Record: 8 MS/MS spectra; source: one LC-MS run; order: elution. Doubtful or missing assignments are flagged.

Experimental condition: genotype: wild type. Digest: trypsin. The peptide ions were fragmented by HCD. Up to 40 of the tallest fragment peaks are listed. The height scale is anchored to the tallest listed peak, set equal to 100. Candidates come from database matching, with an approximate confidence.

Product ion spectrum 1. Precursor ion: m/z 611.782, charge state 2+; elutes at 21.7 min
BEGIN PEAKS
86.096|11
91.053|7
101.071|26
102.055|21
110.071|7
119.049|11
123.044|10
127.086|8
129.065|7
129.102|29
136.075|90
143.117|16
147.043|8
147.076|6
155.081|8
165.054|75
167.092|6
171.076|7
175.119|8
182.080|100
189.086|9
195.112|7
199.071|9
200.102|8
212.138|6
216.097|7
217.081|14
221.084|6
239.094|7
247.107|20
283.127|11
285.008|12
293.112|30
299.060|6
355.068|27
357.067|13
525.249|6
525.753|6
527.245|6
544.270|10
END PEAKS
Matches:
1. KTEQGPPSSEY (confidence 60%)
2. something else (confidence 40%)
Annotated peaks:
101.07: immonium Q
102.06: immonium E
136.08: immonium Y
182.08: y1
212.14: b2-H2O
293.11: y2-H2O
527.25: b5-NH3
544.27: b5

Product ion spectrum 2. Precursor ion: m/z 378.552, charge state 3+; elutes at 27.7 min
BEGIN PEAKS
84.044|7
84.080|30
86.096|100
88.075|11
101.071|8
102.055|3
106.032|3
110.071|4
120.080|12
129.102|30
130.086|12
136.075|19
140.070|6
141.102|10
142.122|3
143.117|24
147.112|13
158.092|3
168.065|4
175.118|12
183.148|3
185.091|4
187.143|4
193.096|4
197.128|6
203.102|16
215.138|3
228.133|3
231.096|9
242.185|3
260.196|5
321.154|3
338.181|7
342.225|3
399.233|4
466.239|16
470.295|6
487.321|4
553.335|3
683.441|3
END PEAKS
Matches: no confident match

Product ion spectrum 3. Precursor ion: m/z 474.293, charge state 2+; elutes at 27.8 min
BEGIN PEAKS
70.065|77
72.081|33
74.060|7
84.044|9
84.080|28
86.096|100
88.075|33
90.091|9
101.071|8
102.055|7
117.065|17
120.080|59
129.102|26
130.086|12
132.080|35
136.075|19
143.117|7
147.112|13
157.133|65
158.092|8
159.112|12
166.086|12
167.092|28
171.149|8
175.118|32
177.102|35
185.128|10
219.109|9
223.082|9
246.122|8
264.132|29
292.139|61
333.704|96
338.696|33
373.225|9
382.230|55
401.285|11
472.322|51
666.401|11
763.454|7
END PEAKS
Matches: unidentified

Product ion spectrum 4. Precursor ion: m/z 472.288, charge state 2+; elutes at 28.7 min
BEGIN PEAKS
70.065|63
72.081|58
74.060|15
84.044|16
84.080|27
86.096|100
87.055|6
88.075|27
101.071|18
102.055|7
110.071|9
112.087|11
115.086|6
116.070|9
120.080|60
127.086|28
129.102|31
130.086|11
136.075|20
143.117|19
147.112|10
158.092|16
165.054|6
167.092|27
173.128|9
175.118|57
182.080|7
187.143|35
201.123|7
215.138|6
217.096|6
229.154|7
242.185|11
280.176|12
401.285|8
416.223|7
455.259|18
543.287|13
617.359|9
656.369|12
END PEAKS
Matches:
1. [+57.0215]-RLSELLR (confidence 30%)
2. something else (confidence 70%)
Annotated peaks:
84.04: immonium E-H2O
86.10: immonium L/I
102.06: immonium E
112.09: immonium R-NH3
158.09: y1-NH3
175.12: y1
401.29: y3
543.29: b4
617.36: y5
656.37: b5

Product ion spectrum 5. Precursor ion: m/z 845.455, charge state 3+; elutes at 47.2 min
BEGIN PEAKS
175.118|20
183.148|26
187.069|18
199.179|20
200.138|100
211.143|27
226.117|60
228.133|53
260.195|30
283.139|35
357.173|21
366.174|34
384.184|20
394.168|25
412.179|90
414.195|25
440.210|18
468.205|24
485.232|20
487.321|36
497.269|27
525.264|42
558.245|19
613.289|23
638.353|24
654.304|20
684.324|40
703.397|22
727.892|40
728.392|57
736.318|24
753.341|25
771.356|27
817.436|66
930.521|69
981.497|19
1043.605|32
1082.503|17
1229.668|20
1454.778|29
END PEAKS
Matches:
1. [+57.0215]-GIEGAQASPLVPGAGEIINTDNIIK (confidence 75%)
2. something else (confidence 25%)
Annotated peaks:
183.15: int(PL-CO)
187.07: int(EG)
200.14: a2
211.14: int(PL)
226.12: int(PGA)
228.13: b2
260.20: y2
283.14: int(PGAG)
357.17: b3
384.18: int(QASP)
412.18: int(PGAGE)
414.20: b4
485.23: b5
487.32: y4
525.26: int(PGAGEI)
613.29: b6
684.32: b7
703.40: y6
727.89: y14²⁺
728.39: y14²⁺ M+1
753.34: b8-H2O
771.36: b8
817.44: y7
930.52: y8
981.50: b10
1043.61: y9
1229.67: y11
1454.78: y14

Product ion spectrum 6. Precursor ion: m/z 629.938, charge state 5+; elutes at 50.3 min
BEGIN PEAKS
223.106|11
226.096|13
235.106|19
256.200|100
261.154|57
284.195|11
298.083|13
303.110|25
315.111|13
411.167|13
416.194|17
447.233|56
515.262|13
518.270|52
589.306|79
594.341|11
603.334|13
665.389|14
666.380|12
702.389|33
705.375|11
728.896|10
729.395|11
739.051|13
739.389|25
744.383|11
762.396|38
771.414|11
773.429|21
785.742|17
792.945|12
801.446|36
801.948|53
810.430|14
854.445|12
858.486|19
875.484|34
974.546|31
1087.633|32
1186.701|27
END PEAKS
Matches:
1. [+57.0215]-C[+57.0215]PLPRPWKLSFSYGRALQASALAAWGGK (confidence 40%)
2. something else (confidence 60%)
Annotated peaks:
261.15: y3
315.11: b2
447.23: y4
518.27: y5
589.31: y6
603.33: b9²⁺
665.39: int(PRPWK)
702.39: y7
728.90: y15²⁺
729.40: y15²⁺ M+1
739.05: b18³⁺
739.39: b18³⁺ M+1
773.43: y8
810.43: y16²⁺

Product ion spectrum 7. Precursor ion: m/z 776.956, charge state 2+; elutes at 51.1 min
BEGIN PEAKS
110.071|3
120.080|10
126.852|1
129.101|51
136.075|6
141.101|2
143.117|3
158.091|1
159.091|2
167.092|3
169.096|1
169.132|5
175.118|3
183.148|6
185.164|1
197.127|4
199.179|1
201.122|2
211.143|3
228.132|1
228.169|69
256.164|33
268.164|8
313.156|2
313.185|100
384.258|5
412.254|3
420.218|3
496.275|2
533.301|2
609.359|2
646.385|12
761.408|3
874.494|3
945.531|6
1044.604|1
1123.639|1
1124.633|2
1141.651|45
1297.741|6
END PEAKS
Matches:
1. [+57.0215]-VVGVPVALDLITSGR (confidence 70%)
2. something else (confidence 30%)
Annotated peaks:
129.10: a1
158.09: y1-NH3
169.13: int(VP-CO)
175.12: y1
197.13: int(VP)
228.17: a2
256.16: b2
268.16: int(PVA)
313.19: b3
384.26: a4
412.25: b4
420.22: y4
496.28: int(PVALD)
533.30: y5
609.36: int(PVALDL)
646.39: y6
761.41: y7
874.49: y8
945.53: y9
1044.60: y10
1123.64: y11-H2O
1124.63: y11-NH3
1141.65: y11
1297.74: y13

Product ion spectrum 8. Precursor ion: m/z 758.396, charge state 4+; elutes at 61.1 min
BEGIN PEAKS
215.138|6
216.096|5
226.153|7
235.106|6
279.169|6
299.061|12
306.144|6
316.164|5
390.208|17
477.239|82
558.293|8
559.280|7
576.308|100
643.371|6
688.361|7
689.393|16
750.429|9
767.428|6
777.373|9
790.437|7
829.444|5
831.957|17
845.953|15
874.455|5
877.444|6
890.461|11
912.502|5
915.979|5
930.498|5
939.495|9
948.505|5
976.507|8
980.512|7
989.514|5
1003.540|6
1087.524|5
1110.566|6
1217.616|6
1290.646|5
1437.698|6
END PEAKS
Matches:
1. KGSISGISM[+15.9949]VLAAYVVFSYC[+57.0215]ISYKELK selected as M+1 (confidence 60%)
2. something else (confidence 40%)
Annotated peaks:
643.37: b7
767.43: y6
877.44: b9
976.51: b10
1290.65: y10
1437.70: y11